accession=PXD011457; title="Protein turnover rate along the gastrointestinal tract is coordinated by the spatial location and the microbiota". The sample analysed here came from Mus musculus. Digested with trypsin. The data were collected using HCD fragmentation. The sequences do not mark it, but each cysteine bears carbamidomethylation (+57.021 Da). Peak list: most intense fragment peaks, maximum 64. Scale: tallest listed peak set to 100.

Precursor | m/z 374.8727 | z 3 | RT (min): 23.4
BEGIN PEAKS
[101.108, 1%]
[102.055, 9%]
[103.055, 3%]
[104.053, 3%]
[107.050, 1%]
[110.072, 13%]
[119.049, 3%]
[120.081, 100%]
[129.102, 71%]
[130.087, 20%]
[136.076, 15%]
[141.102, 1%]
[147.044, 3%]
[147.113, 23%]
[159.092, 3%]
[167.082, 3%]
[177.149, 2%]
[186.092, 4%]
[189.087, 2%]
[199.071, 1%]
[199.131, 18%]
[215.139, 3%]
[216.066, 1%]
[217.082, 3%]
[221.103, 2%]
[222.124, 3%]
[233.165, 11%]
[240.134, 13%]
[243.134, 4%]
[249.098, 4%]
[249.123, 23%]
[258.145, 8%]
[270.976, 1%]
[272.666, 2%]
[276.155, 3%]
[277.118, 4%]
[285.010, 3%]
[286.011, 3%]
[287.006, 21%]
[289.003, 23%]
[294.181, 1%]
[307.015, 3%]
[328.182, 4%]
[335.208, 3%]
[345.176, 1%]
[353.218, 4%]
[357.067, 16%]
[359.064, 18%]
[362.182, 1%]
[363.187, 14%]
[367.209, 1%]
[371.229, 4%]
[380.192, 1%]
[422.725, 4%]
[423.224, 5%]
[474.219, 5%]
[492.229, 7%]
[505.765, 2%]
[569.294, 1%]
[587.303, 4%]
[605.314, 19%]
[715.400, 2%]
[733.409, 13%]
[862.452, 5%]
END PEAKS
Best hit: LFEKLESEK
Est. probability: 0.99
Elemental formula: C51H83N11O17 | Monoisotopic mass: 1121.5968 Da | Explained intensity: 65% | Source protein: Alpha-parvin (Parva, Q9EPC1) | Protein's organism: Mus musculus
Marked peaks: 101.108 imm K, 102.055 imm E, 120.081 imm F, 129.102 y1-H2O, 130.087 y1-NH3, 147.113 y1, 189.087 internal ES-CO, 199.071 internal ES-H2O, 215.139 internal LE-CO, 217.082 internal ES, 233.165 a2, 243.134 internal LE, 249.123 internal FE-CO, 258.145 y2-H2O, 276.155 y2, 277.118 internal FE, 345.176 y3-H2O, 353.218 internal EKL-H2O, 363.187 y3, 367.209 y6++, 371.229 internal EKL, 422.725 y7-H2O++, 423.224 y7-H2O++ isotope, 474.219 y4-H2O, 492.229 y4, 587.303 y5-H2O, 605.314 y5, 715.400 y6-H2O, 733.409 y6, 862.452 y7